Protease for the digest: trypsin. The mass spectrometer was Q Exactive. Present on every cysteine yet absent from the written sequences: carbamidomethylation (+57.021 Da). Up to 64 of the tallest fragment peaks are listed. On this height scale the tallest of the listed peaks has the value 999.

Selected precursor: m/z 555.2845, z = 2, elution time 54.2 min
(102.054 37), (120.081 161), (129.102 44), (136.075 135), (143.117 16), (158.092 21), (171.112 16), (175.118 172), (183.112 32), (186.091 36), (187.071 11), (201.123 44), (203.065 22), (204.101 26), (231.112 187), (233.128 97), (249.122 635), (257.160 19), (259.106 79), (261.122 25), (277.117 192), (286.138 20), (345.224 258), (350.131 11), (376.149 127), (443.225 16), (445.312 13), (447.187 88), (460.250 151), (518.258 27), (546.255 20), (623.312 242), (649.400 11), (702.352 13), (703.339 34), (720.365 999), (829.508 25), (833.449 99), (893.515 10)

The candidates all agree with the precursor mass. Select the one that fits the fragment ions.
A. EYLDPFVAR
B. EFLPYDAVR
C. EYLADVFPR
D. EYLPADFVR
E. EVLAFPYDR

The answer is B. b and y ion matches: 2 for A, 7 for B, 1 for C, 1 for D and 1 for E.

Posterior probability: 0.99
Peak annotations: 720.365 [y6], 249.122 [a2], 345.224 [y3], 623.312 [y5], 277.117 [b2], 175.118 [y1], 120.081 [F immonium], 460.250 [y4], 136.075 [Y immonium], 376.149 [int PYD], 833.449 [y7], 233.128 [int PY-28], 447.187 [int PYDA], 259.106 [b2-18], 102.054 [a1], 703.339 [y6-17], 261.122 [int PY], 158.092 [y1-17], 546.255 [int PYDAV], 286.138 [int DAV], 257.160 [y2-17], 143.117 [int AV-28], 443.225 [y4-17], 171.112 [int AV], 702.352 [y6-18], 187.071 [int DA], 350.131 [int YDA]